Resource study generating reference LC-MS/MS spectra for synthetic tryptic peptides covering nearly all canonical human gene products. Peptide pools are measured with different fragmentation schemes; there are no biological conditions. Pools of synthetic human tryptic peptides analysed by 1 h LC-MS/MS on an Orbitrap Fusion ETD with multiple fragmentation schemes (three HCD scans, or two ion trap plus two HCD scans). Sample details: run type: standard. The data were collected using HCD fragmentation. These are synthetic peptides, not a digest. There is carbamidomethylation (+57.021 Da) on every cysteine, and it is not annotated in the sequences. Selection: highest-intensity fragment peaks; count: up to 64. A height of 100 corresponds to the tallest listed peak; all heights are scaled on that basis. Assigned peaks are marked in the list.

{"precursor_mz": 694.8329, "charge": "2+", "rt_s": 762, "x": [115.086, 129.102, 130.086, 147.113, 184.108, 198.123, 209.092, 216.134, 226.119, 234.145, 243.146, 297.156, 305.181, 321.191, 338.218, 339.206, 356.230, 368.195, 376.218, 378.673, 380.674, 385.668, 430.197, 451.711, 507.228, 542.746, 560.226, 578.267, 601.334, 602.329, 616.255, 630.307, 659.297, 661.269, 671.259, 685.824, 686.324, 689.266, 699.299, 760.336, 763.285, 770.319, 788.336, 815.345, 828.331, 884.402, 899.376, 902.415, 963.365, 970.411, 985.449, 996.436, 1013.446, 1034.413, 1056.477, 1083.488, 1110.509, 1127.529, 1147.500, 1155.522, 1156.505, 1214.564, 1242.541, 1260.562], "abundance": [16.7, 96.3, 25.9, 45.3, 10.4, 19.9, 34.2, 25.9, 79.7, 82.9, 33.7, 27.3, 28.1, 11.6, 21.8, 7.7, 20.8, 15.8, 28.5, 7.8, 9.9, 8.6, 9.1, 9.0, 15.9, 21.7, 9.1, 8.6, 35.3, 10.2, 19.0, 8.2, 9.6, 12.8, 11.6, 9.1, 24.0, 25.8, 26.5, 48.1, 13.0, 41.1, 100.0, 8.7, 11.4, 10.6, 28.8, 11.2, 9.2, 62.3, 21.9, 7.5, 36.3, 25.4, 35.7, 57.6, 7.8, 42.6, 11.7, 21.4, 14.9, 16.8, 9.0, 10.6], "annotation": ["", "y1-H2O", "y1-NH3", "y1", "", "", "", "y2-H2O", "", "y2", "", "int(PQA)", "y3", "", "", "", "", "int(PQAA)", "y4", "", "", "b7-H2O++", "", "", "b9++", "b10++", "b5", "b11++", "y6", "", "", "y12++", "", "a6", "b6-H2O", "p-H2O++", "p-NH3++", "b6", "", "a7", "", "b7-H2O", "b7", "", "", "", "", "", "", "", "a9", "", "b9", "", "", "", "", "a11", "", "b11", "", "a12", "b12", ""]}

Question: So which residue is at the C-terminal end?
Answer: Lysine (K).

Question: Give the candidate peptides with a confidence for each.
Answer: EGGCREVPQAASK - secure